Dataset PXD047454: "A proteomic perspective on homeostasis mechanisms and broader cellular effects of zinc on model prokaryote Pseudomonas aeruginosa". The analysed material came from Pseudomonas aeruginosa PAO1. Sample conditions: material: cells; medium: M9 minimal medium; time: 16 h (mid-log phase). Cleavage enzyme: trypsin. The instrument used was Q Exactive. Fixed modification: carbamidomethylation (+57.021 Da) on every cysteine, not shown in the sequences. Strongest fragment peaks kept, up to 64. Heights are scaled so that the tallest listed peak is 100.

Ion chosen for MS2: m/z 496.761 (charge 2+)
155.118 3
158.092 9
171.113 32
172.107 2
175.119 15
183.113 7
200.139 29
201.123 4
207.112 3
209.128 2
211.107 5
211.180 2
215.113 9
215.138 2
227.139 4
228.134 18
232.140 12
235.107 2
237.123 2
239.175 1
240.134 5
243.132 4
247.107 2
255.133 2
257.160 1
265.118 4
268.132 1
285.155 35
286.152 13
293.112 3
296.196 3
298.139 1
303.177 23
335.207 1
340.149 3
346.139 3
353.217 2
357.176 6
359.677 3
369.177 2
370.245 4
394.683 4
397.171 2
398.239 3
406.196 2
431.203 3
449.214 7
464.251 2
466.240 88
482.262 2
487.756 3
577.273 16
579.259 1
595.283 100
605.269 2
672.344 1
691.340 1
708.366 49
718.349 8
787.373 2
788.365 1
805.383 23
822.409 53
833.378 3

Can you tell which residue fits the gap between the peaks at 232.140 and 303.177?
The two peaks differ by 71.037; this matches alanine (A), residue mass 71.037.

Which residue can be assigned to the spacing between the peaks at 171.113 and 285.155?
With a residue mass of 114.043, asparagine (N) matches the gap of 114.042.

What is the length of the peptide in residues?
Peptide length = 9 residues.

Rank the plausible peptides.
GLNLEYAGR
Confidence: 99%

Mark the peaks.
y5 (595.28) | y4 (466.24) | y7 (822.41) | y6 (708.37) | b3 (285.16) | b2 (171.11) | int. LN-CO (200.14) | y7-NH3 (805.38) | y3 (303.18) | int. LN (228.13) | y5-H2O (577.27) | y1 (175.12) | y3-NH3 (286.15) | y2 (232.14) | y2-NH3 (215.11) | y1-NH3 (158.09) | y4-NH3 (449.21) | int. NLE (357.18) | a4 (370.25) | int. LE (243.13) | int. EY-CO (265.12) | prec-H2O++ (487.76) | int. EY (293.11) | int. YA-CO (207.11) | b4 (398.24) | int. YA (235.11) | int. LE-CO (215.14) | int. LEY (406.20) | a3 (257.16) | b3-NH3 (268.13) | y6-NH3 (691.34)